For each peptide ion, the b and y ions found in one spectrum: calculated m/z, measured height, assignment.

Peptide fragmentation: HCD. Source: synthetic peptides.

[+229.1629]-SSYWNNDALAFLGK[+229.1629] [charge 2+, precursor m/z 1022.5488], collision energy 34
(317.202 290) <b1> / (376.276 340) <y1> / (404.234 370) <b2> / (433.297 1000) <y2> / (546.381 590) <y3>
(567.298 580) <b3> / (693.450 560) <y4> / (753.377 330) <b4> / (764.487 530) <y5> / (867.420 190) <b5>
(877.571 190) <y6> / (948.608 530) <y7> / (981.463 110) <b6> / (1063.635 120) <y8> / (1096.490 510) <b7>
(1167.527 190) <b8> / (1177.678 100) <y9> / (1280.611 180) <b9> / (1291.721 150) <y10> / (1351.648 160) <b10>
(1477.800 70) <y11> / (1498.716 70) <b11> / (1611.800 30) <b12> / (1640.863 20) <y12> / (1668.822 10) <b13>
(1727.895 20) <y13>

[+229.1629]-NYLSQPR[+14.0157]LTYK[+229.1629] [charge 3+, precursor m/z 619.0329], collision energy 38
(344.213 360) <b1> / (376.276 360) <y1> / (507.276 500) <b2> / (510.824 80) <y6²⁺> / (539.339 400) <y2>
(551.814 40) <b7²⁺> / (618.369 110) <y8²⁺> / (620.361 1000) <b3> / (640.387 650) <y3> / (674.911 70) <y9²⁺>
(707.393 290) <b4> / (753.471 450) <y4> / (756.443 170) <y10²⁺> / (835.451 440) <b5> / (932.504 50) <b6>

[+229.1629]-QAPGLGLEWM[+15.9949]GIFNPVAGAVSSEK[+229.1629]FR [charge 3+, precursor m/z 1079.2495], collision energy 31
(358.229 428) <b1> / (429.266 857) <b2> / (696.424 286) <b5> / (738.922 714) <y12²⁺> / (753.446 143) <b6>
(795.944 286) <y13²⁺> / (866.530 286) <b7> / (869.478 286) <y14²⁺> / (954.531 286) <y16²⁺> / (982.552 286) <y6>
(995.572 1000) <b8> / (1081.620 143) <y7> / (1181.652 286) <b9> / (1209.679 571) <y9> / (1280.716 571) <y10>
(1379.784 143) <y11> / (1404.241 286) <y24²⁺> / (1476.837 714) <y12> / (1590.880 286) <y13> / (1737.948 143) <y14>

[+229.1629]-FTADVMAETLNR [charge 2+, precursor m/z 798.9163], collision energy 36
(175.119 1000) <y1> / (289.162 102) <y2> / (377.239 673) <b1> / (402.246 82) <y3> / (478.286 265) <b2>
(503.294 428) <y4> / (549.323 122) <b3> / (632.336 82) <y5> / (664.350 735) <b4> / (703.373 61) <y6>
(763.419 408) <b5> / (834.414 82) <y7> / (894.459 204) <b6> / (933.482 326) <y8> / (965.496 122) <b7>
(1048.509 41) <y9> / (1094.539 61) <b8> / (1119.546 61) <y10> / (1220.594 61) <y11>

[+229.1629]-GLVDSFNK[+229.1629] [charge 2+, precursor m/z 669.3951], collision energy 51
(287.192 1000) <b1> / (376.276 120) <y1> / (400.276 490) <b2> / (490.319 60) <y2> / (499.344 120) <b3>
(614.371 400) <b4> / (637.387 20) <y3> / (701.403 60) <b5> / (724.419 30) <y4>

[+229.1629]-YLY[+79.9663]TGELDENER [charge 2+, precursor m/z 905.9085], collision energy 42
(175.119 800) <y1> / (304.162 160) <y2> / (393.234 1000) <b1> / (418.204 350) <y3> / (506.318 510) <b2>
(547.247 800) <y4> / (662.274 100) <y5> / (749.347 190) <b3> / (775.358 130) <y6> / (850.395 70) <b4>
(904.401 30) <y7> / (907.416 100) <b5> / (961.422 100) <y8> / (1036.459 150) <b6> / (1062.470 70) <y9>
(1149.543 20) <b7> / (1264.570 40) <b8> / (1305.500 20) <y10> / (1418.583 20) <y11> / (1636.698 10) <b11>

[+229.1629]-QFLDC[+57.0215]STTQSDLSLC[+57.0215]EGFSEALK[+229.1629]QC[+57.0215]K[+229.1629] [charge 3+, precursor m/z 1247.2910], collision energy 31
(358.229 200) <b1> / (505.297 200) <b2> / (618.381 400) <b3> / (664.365 200) <y3> / (733.408 800) <b4>
(813.458 400) <y10²⁺> / (877.979 200) <y11²⁺> / (957.995 400) <y12²⁺> / (1014.537 200) <y13²⁺> / (1058.053 200) <y14²⁺>
(1081.519 400) <b7> / (1114.595 600) <y15²⁺> / (1134.707 200) <y5> / (1215.624 1000) <y17²⁺> / (1310.625 200) <b9>
(1330.177 400) <y19²⁺> / (1397.657 200) <b10> / (1421.819 200) <y8> / (1504.232 600) <y22²⁺> / (1512.684 400) <b11>
(1914.982 200) <y12>

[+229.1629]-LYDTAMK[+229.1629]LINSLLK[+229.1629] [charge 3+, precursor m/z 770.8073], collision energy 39
(343.254 701) <b1> / (376.276 1000) <y1> / (402.263 26) <y5²⁺> / (489.360 493) <y2> / (506.318 221) <b2>
(602.444 221) <y3> / (621.345 857) <b3> / (641.367 857) <b7²⁺> / (689.476 351) <y4> / (693.976 117) <y8²⁺>
(697.910 805) <b8²⁺> / (722.392 130) <b4> / (754.452 468) <b9²⁺> / (759.496 143) <y9²⁺> / (793.429 208) <b5>
(795.015 130) <y10²⁺> / (803.519 636) <y5> / (811.473 364) <b10²⁺> / (845.539 545) <y11²⁺> / (854.989 299) <b11²⁺>
(903.052 208) <y12²⁺> / (911.531 208) <b12²⁺> / (916.603 364) <y6> / (924.470 104) <b6> / (968.073 143) <b13²⁺>
(984.584 273) <y13²⁺> / (1029.687 221) <y7>

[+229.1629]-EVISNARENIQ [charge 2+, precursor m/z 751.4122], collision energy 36
(359.213 1000) <b1> / (458.281 810) <b2> / (571.365 660) <b3> / (658.397 320) <b4> / (659.347 60) <y5>
(730.384 190) <y6> / (772.440 530) <b5> / (843.477 500) <b6> / (931.459 690) <y8> / (1044.543 680) <y9>
(1143.612 690) <y10>

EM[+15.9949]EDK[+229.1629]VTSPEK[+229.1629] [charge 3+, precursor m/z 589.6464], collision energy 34
(277.085 90) <b2> / (301.689 480) <y3²⁺> / (345.205 100) <y4²⁺> / (376.276 200) <y1> / (406.128 10) <b3>
(439.710 90) <b5²⁺> / (489.244 60) <b6²⁺> / (505.318 140) <y2> / (539.768 30) <b7²⁺> / (583.284 30) <b8²⁺>
(602.371 1000) <y3> / (623.892 90) <y7²⁺> / (681.406 90) <y8²⁺> / (689.403 580) <y4> / (745.927 240) <y9²⁺>
(790.451 490) <y5> / (878.413 20) <b5> / (889.519 60) <y6>

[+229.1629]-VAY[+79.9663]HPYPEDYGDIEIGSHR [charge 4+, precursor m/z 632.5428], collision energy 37
(175.119 280) <y1> / (200.109 30) <y3²⁺> / (228.619 70) <y4²⁺> / (285.161 100) <y5²⁺> / (312.178 70) <y2>
(329.239 100) <b1> / (349.683 20) <y6²⁺> / (390.686 190) <b4²⁺> / (399.210 130) <y3> / (400.276 170) <b2>
(406.225 20) <y7²⁺> / (421.198 20) <y11³⁺> / (439.212 60) <b5²⁺> / (456.231 1000) <y4> / (520.744 210) <b6²⁺>
(569.315 730) <y5> / (633.792 160) <b8²⁺> / (643.305 410) <b3> / (691.305 480) <b9²⁺> / (698.358 530) <y6>
(744.342 90) <y13²⁺> / (772.837 140) <b10²⁺> / (780.364 680) <b4> / (801.347 90) <b11²⁺> / (811.442 70) <y7>
(858.861 760) <b12²⁺> / (877.417 40) <b5> / (915.403 40) <b13²⁺> / (979.924 40) <b14²⁺> / (983.490 30) <y9>
(1040.480 290) <b6>